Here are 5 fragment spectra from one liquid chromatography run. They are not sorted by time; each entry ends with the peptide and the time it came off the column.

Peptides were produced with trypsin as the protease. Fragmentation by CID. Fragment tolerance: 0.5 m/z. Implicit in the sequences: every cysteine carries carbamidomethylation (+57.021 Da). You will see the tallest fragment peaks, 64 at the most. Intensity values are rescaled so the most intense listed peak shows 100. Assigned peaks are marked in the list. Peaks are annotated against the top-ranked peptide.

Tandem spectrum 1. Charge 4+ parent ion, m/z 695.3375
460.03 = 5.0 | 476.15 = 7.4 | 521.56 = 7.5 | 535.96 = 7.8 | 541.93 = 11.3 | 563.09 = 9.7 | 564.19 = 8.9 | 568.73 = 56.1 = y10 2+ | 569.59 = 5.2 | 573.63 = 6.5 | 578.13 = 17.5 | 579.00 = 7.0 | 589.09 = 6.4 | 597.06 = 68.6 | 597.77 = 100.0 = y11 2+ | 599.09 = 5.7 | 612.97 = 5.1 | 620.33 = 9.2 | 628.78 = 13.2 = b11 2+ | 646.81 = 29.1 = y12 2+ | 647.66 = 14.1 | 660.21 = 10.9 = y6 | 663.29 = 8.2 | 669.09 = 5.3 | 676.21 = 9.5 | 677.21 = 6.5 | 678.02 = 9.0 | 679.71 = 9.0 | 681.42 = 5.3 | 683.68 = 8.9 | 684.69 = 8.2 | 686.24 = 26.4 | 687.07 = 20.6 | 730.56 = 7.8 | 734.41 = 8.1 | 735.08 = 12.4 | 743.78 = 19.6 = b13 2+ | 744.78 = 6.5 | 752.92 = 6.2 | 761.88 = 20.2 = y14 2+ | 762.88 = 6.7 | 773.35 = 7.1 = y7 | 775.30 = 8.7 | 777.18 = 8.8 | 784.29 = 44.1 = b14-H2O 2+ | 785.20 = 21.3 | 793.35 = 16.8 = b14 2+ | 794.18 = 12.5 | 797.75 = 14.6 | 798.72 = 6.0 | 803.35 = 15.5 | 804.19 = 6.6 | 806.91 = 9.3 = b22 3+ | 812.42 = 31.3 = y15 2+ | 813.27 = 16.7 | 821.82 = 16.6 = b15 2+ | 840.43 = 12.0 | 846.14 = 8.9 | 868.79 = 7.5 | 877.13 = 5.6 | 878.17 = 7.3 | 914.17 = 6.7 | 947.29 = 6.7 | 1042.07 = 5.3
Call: LESGHEEEMLTETVGPEHIAEVVSR
Confidence: 99%
Elution time: 58.0 minutes

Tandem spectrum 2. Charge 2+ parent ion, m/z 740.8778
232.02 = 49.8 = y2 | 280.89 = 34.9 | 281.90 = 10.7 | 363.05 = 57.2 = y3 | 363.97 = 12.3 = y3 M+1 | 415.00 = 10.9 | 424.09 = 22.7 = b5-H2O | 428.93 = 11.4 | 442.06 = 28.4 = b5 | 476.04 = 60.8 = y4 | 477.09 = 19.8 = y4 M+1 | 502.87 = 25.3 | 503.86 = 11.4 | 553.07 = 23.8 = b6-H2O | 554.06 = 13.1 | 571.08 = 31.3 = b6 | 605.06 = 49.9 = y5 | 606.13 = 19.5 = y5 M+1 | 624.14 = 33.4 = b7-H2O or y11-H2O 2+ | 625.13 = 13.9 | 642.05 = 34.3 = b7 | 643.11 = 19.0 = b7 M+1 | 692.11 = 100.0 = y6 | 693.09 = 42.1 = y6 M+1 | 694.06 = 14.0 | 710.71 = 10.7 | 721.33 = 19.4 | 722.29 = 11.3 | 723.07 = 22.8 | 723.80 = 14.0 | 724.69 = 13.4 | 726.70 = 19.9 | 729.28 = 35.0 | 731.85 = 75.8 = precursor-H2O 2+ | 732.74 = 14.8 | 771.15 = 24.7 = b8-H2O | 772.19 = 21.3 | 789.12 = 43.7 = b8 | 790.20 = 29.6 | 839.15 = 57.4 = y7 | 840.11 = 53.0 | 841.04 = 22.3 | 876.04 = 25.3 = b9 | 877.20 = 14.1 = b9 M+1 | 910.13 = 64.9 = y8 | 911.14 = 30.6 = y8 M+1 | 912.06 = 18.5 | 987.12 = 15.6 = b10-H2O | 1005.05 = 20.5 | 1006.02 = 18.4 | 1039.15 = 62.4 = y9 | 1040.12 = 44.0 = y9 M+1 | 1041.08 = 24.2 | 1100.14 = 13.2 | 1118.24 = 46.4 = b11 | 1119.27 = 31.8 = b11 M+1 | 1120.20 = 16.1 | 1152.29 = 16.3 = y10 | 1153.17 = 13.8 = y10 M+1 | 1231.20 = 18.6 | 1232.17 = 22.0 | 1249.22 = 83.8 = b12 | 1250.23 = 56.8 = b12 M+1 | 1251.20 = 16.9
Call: GGTLLEAFSELMGR
Confidence: 99%
Elution time: 90.5 minutes

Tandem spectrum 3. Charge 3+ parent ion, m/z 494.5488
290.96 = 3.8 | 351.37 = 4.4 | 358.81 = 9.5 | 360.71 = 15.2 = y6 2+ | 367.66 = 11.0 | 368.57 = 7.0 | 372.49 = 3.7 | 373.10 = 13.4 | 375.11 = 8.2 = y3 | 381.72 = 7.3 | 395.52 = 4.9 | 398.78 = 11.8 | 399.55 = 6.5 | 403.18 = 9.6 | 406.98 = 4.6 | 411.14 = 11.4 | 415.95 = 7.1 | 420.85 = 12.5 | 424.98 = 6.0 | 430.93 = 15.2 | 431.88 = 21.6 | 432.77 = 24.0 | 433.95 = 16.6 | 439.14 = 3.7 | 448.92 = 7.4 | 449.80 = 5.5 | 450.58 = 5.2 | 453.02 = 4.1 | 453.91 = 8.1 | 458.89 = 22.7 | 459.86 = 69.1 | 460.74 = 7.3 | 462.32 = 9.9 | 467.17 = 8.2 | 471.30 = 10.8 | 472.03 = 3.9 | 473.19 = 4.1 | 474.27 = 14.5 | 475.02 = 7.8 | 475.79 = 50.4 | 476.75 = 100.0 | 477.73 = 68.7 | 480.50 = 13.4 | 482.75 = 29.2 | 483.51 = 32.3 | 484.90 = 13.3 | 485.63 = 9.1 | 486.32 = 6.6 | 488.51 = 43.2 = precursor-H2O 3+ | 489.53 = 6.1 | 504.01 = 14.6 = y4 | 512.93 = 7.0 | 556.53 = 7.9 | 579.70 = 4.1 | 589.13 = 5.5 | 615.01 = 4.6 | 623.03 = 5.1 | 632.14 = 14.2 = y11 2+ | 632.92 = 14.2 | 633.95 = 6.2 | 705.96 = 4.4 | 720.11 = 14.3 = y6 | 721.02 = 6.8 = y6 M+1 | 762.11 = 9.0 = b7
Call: AM[Oxidation]THASFSEENNK
Confidence: 99%
Elution time: 16.6 minutes

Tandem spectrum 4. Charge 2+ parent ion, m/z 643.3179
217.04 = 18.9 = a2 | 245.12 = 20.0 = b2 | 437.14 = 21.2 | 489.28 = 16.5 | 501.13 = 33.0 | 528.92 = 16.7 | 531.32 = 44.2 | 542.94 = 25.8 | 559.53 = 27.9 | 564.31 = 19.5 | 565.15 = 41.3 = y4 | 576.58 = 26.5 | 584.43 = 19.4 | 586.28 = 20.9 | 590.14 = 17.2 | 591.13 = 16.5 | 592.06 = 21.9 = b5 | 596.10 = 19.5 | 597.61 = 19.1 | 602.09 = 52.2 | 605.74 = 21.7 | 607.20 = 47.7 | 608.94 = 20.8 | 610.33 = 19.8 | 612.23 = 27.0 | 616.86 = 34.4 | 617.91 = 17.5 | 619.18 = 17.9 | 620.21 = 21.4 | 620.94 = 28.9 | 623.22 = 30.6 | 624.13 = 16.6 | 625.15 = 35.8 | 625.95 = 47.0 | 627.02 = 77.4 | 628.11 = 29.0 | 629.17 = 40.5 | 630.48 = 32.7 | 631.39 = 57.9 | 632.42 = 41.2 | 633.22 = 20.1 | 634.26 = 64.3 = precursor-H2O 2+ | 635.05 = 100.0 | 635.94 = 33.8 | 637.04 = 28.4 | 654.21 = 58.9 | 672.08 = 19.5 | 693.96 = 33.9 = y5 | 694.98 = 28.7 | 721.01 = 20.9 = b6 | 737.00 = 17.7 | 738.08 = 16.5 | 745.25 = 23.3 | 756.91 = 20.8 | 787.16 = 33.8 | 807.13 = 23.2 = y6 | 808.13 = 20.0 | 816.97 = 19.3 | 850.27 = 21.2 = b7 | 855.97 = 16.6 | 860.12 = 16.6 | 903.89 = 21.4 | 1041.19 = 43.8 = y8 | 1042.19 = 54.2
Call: MISFLEEFNR
Confidence: 95%
Elution time: 70.0 minutes

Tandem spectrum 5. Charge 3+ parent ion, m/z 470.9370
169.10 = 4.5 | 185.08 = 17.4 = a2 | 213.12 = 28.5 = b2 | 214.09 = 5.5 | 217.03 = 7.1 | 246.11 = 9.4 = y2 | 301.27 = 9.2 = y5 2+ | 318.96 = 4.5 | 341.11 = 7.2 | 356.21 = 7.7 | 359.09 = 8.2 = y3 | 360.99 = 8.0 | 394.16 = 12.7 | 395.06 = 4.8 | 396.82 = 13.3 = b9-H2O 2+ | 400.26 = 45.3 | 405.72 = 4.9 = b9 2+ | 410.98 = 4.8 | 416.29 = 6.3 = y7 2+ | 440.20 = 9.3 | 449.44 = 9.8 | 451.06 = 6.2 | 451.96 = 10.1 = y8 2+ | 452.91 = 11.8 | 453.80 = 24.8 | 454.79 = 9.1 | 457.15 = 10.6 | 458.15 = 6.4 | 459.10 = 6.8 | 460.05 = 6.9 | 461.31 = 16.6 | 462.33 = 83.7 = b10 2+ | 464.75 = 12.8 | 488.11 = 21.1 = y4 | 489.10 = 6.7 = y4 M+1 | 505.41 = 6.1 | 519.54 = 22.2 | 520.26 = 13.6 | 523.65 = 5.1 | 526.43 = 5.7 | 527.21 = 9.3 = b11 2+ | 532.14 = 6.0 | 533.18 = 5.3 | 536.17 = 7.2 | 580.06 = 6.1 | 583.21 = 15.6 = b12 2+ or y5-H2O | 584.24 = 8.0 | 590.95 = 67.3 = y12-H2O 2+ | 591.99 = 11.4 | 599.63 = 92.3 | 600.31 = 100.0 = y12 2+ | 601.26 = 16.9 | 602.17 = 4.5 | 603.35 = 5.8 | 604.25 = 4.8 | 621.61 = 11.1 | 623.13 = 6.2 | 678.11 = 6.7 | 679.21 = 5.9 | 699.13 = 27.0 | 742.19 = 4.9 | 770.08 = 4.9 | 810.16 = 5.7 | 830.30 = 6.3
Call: IVPGAAATEIELAR
Confidence: 99%
Elution time: 50.8 minutes